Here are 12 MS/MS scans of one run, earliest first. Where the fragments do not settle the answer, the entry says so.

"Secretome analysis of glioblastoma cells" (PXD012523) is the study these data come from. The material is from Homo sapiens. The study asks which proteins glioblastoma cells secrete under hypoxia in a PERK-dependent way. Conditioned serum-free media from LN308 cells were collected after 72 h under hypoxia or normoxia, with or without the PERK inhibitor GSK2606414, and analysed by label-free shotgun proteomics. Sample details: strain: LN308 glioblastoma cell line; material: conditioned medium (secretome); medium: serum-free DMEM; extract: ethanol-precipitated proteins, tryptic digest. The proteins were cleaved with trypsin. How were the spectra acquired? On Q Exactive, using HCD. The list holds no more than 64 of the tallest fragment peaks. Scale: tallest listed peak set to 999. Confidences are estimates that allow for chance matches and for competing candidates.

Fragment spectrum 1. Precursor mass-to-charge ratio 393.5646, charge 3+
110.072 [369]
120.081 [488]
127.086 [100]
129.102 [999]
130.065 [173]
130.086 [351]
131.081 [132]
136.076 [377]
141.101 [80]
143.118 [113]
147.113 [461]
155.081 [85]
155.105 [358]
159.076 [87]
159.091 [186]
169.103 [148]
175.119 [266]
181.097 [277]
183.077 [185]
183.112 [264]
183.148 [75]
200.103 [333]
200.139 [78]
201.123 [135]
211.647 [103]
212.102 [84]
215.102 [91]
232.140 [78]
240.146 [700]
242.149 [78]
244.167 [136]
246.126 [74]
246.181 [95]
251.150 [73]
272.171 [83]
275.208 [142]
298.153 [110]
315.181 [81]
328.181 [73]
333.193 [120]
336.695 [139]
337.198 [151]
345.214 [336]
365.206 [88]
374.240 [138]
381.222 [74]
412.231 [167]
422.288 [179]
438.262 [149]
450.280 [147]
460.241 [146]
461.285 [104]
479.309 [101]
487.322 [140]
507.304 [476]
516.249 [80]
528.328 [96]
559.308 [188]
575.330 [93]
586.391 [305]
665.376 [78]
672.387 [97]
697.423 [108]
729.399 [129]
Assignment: (+26)-RGPLGPNWKK
Conf.: 80%
Labelled peaks:
129.102	y1-H2O
240.146	b2
507.304	b5
147.113	y1
130.086	y1-NH3
159.091	imm. W
422.288	a4
337.198	b3
169.103	b3²⁺
450.280	b4
275.208	y2
336.695	y5²⁺
729.399	y6
461.285	y3
479.309	a5
672.387	y5
575.330	y4
365.206	y6²⁺
328.181	y5-NH3²⁺

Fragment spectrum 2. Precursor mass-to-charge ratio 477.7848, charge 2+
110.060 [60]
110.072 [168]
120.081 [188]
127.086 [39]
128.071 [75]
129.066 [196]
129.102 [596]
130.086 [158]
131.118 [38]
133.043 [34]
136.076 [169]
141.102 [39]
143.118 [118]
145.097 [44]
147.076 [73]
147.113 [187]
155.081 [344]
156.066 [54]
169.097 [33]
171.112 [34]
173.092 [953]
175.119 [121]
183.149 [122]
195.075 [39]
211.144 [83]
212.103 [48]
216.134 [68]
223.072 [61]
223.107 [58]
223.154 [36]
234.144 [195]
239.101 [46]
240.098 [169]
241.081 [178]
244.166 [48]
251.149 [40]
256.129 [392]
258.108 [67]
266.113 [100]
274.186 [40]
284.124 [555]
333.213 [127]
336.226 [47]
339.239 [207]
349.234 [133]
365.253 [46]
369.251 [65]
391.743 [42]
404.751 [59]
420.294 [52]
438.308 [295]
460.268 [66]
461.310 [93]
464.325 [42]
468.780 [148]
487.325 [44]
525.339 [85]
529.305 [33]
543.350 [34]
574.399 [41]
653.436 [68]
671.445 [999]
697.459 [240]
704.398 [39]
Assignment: (+26)-EQPLKVSK
Conf.: 85%
From protein: Alpha-1-antiproteinase (SERPINA1, P34955) | Protein positions: 346-353 | Organism: Bos taurus
Labelled peaks:
671.445	y6
129.102	y1-H2O
284.124	b2
256.129	a2
438.308	PLKV internal
339.239	PLK internal
234.144	y2
147.113	y1
130.086	y1-NH3
468.780	parent-H2O²⁺
333.213	y3
266.113	b2-H2O
461.310	y4
525.339	PLKVS internal
128.071	a1
653.436	y6-H2O
216.134	y2-H2O
156.066	b1
336.226	y6²⁺
391.743	y7-NH3²⁺
704.398	b6-NH3

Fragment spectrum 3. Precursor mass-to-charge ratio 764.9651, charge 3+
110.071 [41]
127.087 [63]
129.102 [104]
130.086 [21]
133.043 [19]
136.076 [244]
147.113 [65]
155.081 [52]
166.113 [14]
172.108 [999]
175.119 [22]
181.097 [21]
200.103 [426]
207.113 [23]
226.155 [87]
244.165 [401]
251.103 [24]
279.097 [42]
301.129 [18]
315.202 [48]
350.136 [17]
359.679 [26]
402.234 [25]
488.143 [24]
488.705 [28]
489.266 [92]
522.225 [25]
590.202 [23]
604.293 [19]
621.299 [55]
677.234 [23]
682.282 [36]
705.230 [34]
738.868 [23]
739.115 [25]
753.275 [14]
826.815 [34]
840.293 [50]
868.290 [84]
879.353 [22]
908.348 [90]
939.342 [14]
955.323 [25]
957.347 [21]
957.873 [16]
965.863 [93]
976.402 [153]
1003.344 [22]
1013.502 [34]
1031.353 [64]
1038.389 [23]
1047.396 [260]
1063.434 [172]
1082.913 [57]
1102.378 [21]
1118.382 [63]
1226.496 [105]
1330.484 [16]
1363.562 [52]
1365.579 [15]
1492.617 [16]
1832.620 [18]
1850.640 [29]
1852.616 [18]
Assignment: (cam)-AAYDYC(cam)EHYSPDC(cam)DSSAPK
Conf.: 85%
Chemical formula: C96H133N25O37S2 | From protein: Collagen alpha-1(XI) chain (COL11A1, P12107) | Protein positions: 231-249 | Organism: Homo sapiens
Labelled peaks:
172.108	a2
200.103	b2
244.165	y2
1047.396	y17²⁺
136.076	imm. Y
1063.434	y10
976.402	y9
1226.496	y11
129.102	y1-H2O
965.863	y16²⁺
489.266	y5
908.348	y15²⁺
226.155	y2-H2O
147.113	y1
1082.913	y18²⁺
1363.562	y12
315.202	y3
279.097	YD internal
110.071	imm. H
682.282	y12²⁺
826.815	y14²⁺
488.705	y9²⁺
402.234	y4
251.103	YS internal
488.143	PDC(cam)D internal
1038.389	y17-H2O²⁺
590.202	YC(cam)EH internal
879.353	y8
957.347	y16-NH3²⁺
130.086	y1-NH3
133.043	imm. C(cam)
604.293	y6
301.129	HY internal
350.136	AYD internal

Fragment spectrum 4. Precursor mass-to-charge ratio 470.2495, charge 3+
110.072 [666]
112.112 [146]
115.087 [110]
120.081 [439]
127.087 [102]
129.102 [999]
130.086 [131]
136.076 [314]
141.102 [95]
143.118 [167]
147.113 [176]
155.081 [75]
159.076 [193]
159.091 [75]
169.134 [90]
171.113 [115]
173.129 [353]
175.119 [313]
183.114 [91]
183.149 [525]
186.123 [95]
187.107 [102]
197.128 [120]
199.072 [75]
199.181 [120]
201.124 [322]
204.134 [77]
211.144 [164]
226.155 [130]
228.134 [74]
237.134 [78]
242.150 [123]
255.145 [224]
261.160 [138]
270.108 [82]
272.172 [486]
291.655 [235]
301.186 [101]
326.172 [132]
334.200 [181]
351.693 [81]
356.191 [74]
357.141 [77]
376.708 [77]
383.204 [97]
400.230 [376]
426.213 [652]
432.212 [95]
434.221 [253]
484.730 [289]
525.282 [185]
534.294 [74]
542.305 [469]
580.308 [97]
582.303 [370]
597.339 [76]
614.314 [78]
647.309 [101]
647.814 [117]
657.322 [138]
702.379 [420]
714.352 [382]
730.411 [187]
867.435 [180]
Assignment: (+26)-VYHVGLGDAAQPR
Conf.: 85%
From protein: Extracellular sulfatase Sulf-2 (SULF2, Q8IWU5) | Protein positions: 548-560 | Organism: Homo sapiens
Labelled peaks:
110.072	imm. H
426.213	b3
272.172	y2
542.305	y5
714.352	y7
400.230	y3
582.303	b5
136.076	imm. Y
175.119	y1
434.221	b8²⁺
291.655	b5²⁺
255.145	y2-NH3
525.282	b4
867.435	b8
143.118	GL-CO internal
261.160	a2
171.113	GL internal
383.204	y3-NH3
237.134	HV internal
376.708	b7²⁺
228.134	GLG internal

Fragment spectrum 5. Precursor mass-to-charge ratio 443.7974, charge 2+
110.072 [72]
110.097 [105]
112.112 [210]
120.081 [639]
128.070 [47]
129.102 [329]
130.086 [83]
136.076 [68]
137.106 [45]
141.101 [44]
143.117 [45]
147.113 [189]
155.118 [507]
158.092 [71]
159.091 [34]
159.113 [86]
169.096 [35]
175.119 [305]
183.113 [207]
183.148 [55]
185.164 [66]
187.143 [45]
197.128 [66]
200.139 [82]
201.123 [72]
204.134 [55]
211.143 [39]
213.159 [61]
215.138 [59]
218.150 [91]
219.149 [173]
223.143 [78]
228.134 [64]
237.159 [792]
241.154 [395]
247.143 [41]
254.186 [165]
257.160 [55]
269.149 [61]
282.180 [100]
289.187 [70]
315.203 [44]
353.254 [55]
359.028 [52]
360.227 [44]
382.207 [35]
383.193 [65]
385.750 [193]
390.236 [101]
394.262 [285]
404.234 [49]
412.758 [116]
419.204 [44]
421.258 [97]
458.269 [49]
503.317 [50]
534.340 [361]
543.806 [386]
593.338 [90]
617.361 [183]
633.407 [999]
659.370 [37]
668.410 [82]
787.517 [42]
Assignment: not identified

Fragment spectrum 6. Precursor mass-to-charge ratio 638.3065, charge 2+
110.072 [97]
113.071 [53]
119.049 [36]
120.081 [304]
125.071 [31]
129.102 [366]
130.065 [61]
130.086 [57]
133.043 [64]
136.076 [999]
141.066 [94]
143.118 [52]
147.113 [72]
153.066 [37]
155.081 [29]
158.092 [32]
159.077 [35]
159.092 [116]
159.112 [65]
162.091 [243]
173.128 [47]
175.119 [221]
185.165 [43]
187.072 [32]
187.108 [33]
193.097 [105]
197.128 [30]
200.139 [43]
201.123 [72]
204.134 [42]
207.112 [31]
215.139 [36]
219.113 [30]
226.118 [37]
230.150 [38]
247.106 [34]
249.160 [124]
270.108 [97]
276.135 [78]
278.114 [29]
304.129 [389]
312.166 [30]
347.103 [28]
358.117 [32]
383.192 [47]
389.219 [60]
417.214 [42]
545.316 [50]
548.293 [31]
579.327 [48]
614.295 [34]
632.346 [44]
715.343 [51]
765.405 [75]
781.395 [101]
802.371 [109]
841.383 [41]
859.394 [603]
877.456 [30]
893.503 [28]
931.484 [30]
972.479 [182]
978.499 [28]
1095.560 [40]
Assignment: (+26)-GGYIGSTYFER
Conf.: 85%
From protein: NEDD8-conjugating enzyme Ubc12 (UBE2M, P61081) | Protein positions: 170-180 | Organism: Homo sapiens
Labelled peaks:
136.076	imm. Y
859.394	y7
304.129	b3
120.081	imm. F
175.119	y1
972.479	y8
802.371	y6
141.066	b2
276.135	a3
389.219	a4
113.071	a2
715.343	y5
417.214	b4
841.383	y7-H2O
614.295	y4
158.092	y1-NH3

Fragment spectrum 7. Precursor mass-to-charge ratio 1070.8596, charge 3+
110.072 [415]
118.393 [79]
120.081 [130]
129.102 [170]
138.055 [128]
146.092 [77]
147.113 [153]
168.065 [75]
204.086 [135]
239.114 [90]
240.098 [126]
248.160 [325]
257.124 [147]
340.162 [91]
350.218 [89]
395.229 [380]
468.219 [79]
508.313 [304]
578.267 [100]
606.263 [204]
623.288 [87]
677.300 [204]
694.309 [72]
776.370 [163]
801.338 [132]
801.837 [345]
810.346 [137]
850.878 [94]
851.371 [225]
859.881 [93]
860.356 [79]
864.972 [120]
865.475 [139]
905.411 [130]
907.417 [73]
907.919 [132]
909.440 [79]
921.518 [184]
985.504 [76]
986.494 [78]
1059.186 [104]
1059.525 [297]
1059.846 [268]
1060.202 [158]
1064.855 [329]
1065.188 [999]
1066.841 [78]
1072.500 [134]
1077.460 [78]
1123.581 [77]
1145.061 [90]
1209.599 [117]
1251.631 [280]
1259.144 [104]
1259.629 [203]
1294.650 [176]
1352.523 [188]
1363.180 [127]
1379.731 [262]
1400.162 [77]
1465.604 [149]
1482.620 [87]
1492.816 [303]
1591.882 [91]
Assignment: QQTQHAVEGDC(cam)DIHVLKQD(-h2o)GQFSVLFTK
Conf.: 80%
Labelled peaks:
1065.188	parent-NH3³⁺
110.072	imm. H
395.229	y3
801.837	b14-NH3²⁺
1064.855	parent-H2O³⁺
248.160	y2
508.313	y4
1492.816	y13
1251.631	y11
1379.731	y12
851.371	b15-NH3²⁺
606.263	b5-NH3
677.300	b6-NH3
1352.523	b12-NH3
921.518	y16²⁺
1294.650	y23²⁺
129.102	y1-H2O
776.370	b7-NH3
147.113	y1
1465.604	b13-NH3
257.124	b2
865.475	y15²⁺ M+1
810.346	b14²⁺
801.338	b14-H2O²⁺
907.919	b16-NH3²⁺
905.411	b8-NH3
120.081	imm. F
1363.180	y24²⁺
240.098	b2-NH3
864.972	y15²⁺
1209.599	y21²⁺
850.878	b15-H2O²⁺
859.881	b15²⁺
340.162	b3-H2O
1591.882	y14
1145.061	y20²⁺
239.114	b2-H2O
350.218	IHV internal
1482.620	b13
623.288	b5
468.219	b4-H2O
1077.460	b10-NH3
1123.581	y10
1400.162	b25-NH3²⁺
907.417	b16-H2O²⁺

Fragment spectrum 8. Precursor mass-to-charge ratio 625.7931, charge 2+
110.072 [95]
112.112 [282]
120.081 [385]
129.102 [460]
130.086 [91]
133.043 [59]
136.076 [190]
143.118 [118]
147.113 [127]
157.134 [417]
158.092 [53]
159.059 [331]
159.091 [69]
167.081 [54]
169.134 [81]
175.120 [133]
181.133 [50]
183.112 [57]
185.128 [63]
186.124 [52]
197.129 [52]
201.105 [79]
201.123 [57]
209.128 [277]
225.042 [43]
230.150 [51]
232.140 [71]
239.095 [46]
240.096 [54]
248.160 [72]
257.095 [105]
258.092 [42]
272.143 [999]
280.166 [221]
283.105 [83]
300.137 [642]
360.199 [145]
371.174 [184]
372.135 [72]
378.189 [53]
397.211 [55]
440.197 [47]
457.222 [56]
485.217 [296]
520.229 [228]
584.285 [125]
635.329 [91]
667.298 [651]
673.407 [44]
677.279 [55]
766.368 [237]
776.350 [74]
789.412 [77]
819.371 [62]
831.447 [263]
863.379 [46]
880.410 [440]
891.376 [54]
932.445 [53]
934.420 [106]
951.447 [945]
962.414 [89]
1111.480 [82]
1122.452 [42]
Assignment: (+26)-IC(cam)ANVFC(cam)GAGR
Conf.: 90%
From protein: Follistatin-related protein 1 (FSTL1, Q12841) | Protein positions: 30-40 | Organism: Homo sapiens
Labelled peaks:
272.143	a2
951.447	y9
667.298	y6
300.137	b2
880.410	y8
120.081	imm. F
485.217	b4
112.112	a1
766.368	y7
520.229	y5
371.174	b3
360.199	y4
175.120	y1
584.285	b5
934.420	y9-NH3
1111.480	y10
232.140	y2
133.043	imm. C(cam)
457.222	a4
158.092	y1-NH3
863.379	y8-NH3

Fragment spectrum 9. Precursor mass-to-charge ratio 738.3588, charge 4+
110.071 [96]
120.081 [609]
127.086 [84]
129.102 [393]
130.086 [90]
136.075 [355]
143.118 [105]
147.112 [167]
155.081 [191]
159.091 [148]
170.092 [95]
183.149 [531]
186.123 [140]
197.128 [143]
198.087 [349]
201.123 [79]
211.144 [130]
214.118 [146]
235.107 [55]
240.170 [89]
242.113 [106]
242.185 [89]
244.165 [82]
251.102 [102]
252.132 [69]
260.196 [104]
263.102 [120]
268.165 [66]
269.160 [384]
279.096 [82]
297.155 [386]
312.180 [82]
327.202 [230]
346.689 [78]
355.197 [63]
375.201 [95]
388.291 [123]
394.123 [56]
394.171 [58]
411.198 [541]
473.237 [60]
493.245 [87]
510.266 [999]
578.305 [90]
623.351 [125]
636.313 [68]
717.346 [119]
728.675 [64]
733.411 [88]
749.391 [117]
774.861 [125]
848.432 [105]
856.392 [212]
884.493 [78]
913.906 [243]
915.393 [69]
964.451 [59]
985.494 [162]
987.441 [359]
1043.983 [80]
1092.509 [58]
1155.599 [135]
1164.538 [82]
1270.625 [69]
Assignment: (+26)-NGVNVISGPIFDYDYDGLHDTEDKIK
Conf.: 90%
From protein: Autotaxin (ENPP2, Q13822) | Protein positions: 729-754 | Organism: Homo sapiens
Labelled peaks:
510.266	b5
120.081	imm. F
411.198	b4
183.149	PI-CO internal
129.102	y1-H2O
297.155	b3
269.160	a3
987.441	y16²⁺
136.075	imm. Y
198.087	b2
913.906	y15²⁺
327.202	NVI internal
856.392	y14²⁺
155.081	GP internal
147.112	y1
985.494	y8
214.118	VN internal
186.123	VN-CO internal
1155.599	y10
211.144	PI internal
623.351	b6
774.861	y13²⁺
388.291	y3
263.102	FD internal
717.346	y12²⁺
749.391	b8-H2O
242.113	SGP internal
848.432	y7
260.196	y2
251.102	DY-CO internal
110.071	imm. H
170.092	a2
578.305	y10²⁺
130.086	y1-NH3
242.185	y2-H2O
733.411	y6
493.245	y8²⁺
127.086	GP-CO internal
279.096	DY internal
1164.538	y20²⁺
1043.983	y17²⁺
201.123	IS internal
1270.625	y11
268.165	GPI internal
728.675	y18³⁺
355.197	ISGP internal
473.237	PIFD internal
1092.509	y18²⁺
394.171	b4-NH3
394.123	DYD internal
235.107	FD-CO internal

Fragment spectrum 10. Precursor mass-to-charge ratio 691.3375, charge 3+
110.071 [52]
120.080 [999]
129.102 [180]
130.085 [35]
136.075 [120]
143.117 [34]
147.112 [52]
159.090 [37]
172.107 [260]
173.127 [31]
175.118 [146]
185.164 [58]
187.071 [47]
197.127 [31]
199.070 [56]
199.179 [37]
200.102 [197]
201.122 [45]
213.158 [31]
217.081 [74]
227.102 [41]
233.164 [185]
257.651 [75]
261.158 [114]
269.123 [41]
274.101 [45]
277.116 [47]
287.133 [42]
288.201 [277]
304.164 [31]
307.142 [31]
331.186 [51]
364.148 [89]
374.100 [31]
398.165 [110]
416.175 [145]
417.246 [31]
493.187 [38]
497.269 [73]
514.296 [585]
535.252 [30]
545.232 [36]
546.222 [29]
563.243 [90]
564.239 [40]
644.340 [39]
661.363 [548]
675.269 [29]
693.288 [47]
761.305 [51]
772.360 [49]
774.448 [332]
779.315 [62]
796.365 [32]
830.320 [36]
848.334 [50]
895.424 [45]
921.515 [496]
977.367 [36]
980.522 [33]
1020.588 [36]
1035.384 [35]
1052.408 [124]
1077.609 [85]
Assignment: (cam)-AASEFESSEGVFLFPELR
Conf.: 70%
Labelled peaks:
120.080	imm. F
514.296	y4
661.363	y5
921.515	y7
774.448	y6
288.201	y2
172.107	a2
200.102	b2
233.164	FL-CO internal
175.118	y1
416.175	b4
1052.408	b10
261.158	FL internal
398.165	b4-H2O
563.243	b5
364.148	SEF internal
1077.609	y9
257.651	y4²⁺
217.081	SE internal
497.269	y4-NH3
779.315	b7
199.070	SE-H2O internal
331.186	y5²⁺
761.305	b7-H2O
848.334	b8-H2O
187.071	EG internal
277.116	EF internal
274.101	SEG internal
287.133	b3
269.123	b3-H2O
227.102	PE internal
644.340	y5-NH3
493.187	SEFE internal
545.232	b5-H2O
1020.588	y8
417.246	y3
304.164	GVF internal
535.252	a5

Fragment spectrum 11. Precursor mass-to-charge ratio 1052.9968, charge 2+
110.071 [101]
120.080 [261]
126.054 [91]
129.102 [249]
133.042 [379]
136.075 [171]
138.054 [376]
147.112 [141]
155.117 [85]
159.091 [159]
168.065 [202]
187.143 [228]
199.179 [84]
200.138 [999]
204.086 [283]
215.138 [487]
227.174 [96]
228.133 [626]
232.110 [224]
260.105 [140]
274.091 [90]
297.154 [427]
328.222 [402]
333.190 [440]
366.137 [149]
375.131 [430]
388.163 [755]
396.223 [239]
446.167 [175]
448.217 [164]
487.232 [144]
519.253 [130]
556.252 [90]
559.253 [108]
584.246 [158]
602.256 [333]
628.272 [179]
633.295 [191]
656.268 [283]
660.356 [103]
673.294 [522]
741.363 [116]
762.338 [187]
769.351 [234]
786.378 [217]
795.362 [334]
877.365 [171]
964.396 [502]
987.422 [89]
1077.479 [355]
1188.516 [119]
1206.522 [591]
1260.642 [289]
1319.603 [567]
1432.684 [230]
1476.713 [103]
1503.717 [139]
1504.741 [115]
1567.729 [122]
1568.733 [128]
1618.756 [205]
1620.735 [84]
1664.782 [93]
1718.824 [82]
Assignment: (cam)-GLC(cam)VDALIELSDENADWK
Conf.: 60%
Labelled peaks:
200.138	a2
388.163	b3
228.133	b2
1206.522	y10
1319.603	y11
673.294	b6
964.396	y8
333.190	y2
375.131	C(cam)VD internal
133.042	imm. C(cam)
1077.479	y9
602.256	b5
129.102	y1-H2O
1432.684	y12
232.110	C(cam)V-CO internal
786.378	b7
1618.756	y14
633.295	y5
762.338	y6
446.167	C(cam)VDA internal
877.365	y7
448.217	y3
159.091	imm. W
584.246	b5-H2O
487.232	b4
147.112	y1
260.105	C(cam)V internal
1503.717	y13
519.253	y4
1188.516	y10-H2O
227.174	LI internal
199.179	LI-CO internal

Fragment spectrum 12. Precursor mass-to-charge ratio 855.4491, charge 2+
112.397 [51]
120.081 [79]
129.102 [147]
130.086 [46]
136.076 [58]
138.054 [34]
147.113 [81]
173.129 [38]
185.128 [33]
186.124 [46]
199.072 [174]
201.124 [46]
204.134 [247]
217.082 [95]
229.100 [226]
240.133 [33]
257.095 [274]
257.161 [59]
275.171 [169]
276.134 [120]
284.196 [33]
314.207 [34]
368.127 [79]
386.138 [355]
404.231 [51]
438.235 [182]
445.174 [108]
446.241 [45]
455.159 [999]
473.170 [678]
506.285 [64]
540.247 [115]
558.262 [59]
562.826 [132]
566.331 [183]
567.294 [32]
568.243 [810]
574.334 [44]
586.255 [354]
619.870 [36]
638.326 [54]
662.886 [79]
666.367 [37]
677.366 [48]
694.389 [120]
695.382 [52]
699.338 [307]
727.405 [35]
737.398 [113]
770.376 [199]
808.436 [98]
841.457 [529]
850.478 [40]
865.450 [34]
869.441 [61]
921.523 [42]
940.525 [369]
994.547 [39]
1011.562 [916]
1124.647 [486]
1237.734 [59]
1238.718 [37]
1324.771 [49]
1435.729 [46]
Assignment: C(pyrocam)IESLIAVFQKYAGK
Conf.: 75%
Labelled peaks:
455.159	b4-H2O
1011.562	y9
568.243	b5-H2O
473.170	b4
841.457	y7
1124.647	y10
940.525	y8
386.138	b3
586.255	b5
699.338	b6
257.095	b2
204.134	y2
229.100	a2
770.376	b7
566.331	y5
438.235	y4
199.072	ES-H2O internal
275.171	y3
129.102	y1-H2O
562.826	y10²⁺
694.389	y6
276.134	FQ internal
445.174	a4
217.082	ES internal
147.113	y1
120.081	imm. F
368.127	b3-H2O
662.886	y12²⁺
506.285	y9²⁺
869.441	b8
1237.734	y11
558.262	a5
257.161	y3-H2O
136.076	imm. Y
404.231	FQK internal
1324.771	y12
677.366	y6-NH3
186.124	y2-H2O
201.124	SL internal
1435.729	b12
130.086	y1-NH3
446.241	AVFQ internal
173.129	SL-CO internal
727.405	y13²⁺
314.207	SLI internal
284.196	IAV internal
185.128	IA internal
567.294	FQKY internal